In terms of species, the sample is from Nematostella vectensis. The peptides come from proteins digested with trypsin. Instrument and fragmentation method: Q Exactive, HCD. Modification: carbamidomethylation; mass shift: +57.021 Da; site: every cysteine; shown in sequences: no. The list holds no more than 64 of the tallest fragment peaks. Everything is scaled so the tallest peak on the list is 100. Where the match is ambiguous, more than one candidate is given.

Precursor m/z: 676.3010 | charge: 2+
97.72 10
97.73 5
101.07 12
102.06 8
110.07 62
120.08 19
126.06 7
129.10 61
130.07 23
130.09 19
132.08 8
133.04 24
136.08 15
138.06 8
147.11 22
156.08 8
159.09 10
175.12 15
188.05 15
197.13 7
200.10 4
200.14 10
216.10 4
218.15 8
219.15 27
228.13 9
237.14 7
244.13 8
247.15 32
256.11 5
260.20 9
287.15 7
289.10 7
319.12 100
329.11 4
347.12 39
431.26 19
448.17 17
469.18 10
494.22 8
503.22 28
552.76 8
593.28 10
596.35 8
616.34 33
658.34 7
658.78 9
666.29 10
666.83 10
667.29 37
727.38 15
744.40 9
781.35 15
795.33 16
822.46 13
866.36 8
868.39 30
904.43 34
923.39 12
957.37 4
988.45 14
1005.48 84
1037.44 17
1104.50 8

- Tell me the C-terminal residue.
  That is lysine (K).

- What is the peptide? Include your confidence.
  1. CWTCQGQGNLK [99%]

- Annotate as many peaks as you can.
  319.12: a2, 1005.48: y9, 129.10: y1-H2O, 347.12: b2, 904.43: y8, 616.34: y6, 133.04: a1, 147.11: y1, 130.09: y1-NH3, 431.26: y4, 448.17: b3, 727.38: y7-NH3, 988.45: y9-NH3, 101.07: Imm-Q, 159.09: Imm-W, 200.14: int. NL-CO, 260.20: y2, 744.40: y7, 228.13: int. NL, 289.10: int. CQ, 329.11: b2-H2O

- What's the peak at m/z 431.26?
  What appears at m/z 431.26 is y4, namely the last 4 residues (GNLK), charge 1+.

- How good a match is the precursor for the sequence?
  The m/z calculates to 676.2977, so the error is +4.8 ppm.